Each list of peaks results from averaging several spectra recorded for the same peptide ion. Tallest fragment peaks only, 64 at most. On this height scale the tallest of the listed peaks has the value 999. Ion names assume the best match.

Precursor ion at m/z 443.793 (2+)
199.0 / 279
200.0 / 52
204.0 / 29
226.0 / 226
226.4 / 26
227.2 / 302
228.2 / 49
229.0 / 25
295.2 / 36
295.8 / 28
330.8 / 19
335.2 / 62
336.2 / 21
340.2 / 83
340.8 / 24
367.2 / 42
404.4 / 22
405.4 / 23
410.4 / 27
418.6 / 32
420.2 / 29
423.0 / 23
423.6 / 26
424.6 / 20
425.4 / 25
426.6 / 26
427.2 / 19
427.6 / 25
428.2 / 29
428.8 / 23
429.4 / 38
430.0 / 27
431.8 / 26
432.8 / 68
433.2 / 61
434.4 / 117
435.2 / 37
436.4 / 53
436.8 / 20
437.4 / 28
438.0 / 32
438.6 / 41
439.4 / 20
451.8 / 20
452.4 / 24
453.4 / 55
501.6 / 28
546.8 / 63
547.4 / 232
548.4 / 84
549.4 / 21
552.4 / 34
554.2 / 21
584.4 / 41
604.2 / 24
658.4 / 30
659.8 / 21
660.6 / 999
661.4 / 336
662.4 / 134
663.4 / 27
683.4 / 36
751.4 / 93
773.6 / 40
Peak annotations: 227.2 [b2] | 335.2 [y3] | 340.2 [b3] | 434.4 [y4] | 435.2 [y4 iso1] | 453.4 [b4] | 547.4 [y5] | 548.4 [y5 iso1] | 552.4 [b5] | 660.6 [y6] | 661.4 [y6 iso1] | 773.6 [y7]
Suggested sequence: ILILVMGK (confident)
Modifications: none
Chemical formula: C42H79N9O9S
Monoisotopic mass: 885.5721 Da
Cleavages seen: 5 of 7

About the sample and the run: Species of origin: Danio rerio. For these spectra the fragmentation method was CID. Fragments were measured at unit resolution, so match them within 0.5 m/z.